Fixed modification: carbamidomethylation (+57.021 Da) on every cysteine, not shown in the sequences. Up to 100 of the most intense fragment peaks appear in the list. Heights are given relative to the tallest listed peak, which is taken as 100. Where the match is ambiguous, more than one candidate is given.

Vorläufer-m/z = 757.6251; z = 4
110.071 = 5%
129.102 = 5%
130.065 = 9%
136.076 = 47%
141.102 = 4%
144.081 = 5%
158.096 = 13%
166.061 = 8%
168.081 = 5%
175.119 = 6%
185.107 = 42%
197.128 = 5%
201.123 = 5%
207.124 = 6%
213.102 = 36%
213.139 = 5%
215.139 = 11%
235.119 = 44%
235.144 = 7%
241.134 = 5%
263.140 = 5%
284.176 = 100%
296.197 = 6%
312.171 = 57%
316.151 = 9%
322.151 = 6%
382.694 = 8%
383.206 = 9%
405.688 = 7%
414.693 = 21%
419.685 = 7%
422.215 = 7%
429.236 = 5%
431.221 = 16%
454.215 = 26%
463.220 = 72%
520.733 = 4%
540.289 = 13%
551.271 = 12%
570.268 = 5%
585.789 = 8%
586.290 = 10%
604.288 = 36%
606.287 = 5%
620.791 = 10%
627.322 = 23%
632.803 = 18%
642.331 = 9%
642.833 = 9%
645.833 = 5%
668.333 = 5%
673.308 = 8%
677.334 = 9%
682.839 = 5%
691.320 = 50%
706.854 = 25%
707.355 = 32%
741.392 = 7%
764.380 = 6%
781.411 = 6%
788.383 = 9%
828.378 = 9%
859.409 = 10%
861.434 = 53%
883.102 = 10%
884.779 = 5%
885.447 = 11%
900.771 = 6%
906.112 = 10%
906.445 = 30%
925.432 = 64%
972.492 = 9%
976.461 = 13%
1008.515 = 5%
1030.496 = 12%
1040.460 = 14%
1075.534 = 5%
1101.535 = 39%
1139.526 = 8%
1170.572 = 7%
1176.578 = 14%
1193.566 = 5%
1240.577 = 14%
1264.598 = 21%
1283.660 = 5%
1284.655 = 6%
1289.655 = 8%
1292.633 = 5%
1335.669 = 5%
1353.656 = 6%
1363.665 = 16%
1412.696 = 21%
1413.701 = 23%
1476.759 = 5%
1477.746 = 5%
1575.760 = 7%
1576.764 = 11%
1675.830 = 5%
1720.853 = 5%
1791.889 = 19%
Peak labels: 110.07 (H immonium) | 136.08 (Y immonium) | 175.12 (y1) | 197.13 (internal IT-H2O) | 201.12 (internal TV) | 207.12 (internal PH-CO) | 215.14 (internal IT) | 235.12 (internal PH) | 235.14 (internal YV-CO) | 263.14 (internal YV) | 284.18 (a2) | 312.17 (b2) | 316.15 (internal TVD) | 322.15 (internal PHS) | 382.69 (b7-NH3++) | 383.21 (b3) | 405.69 (y7-H2O++) | 414.69 (y7++) | 422.22 (b4-H2O) | 429.24 (internal ITVD) | 431.22 (b8-NH3++) | 454.22 (y8-H2O++) | 463.22 (y8++) | 520.73 (y9++) | 540.29 (y5-CH4SO) | 570.27 (y10++) | 585.79 (b10++) | 586.29 (b10++ isotope) | 604.29 (y5) | 620.79 (y11++) | 627.32 (y6-CH4SO) | 642.33 (b11++) | 642.83 (b11++ isotope) | 668.33 (y12-H2O++) | 673.31 (y6-H2O) | 677.33 (y12++) | 691.32 (y6) | 706.85 (b12++) | 707.36 (b12++ isotope) | 764.38 (b7-NH3) | 781.41 (b7) | 788.38 (b13++) | 828.38 (y7) | 861.43 (b8-NH3) | 906.11 (y24+++) | 906.45 (y24+++ isotope) | 925.43 (y8) | 976.46 (y9-CH4SO) | 1040.46 (y9) | 1075.53 (y10-CH4SO) | 1139.53 (y10) | 1170.57 (b10) | 1176.58 (y11-CH4SO) | 1240.58 (y11) | 1283.66 (b11) | 1284.66 (b11 isotope) | 1289.66 (y12-CH4SO) | 1353.66 (y12) | 1412.70 (b12) | 1413.70 (b12 isotope) | 1575.76 (b13) | 1576.76 (b13 isotope)
Matches:
- (+26.02)-VWAGNARPEYLEYVITVDPHSPNM(+15.99)AR [0.80]
Neutral mass: 3026.471 Da

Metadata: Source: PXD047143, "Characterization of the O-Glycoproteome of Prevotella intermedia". Derived from Prevotella intermedia ATCC 25611 = DSM 20706. Sample conditions: strain: ATCC 25611. The digesting enzyme was trypsin. The peptides were measured on Orbitrap Fusion Lumos.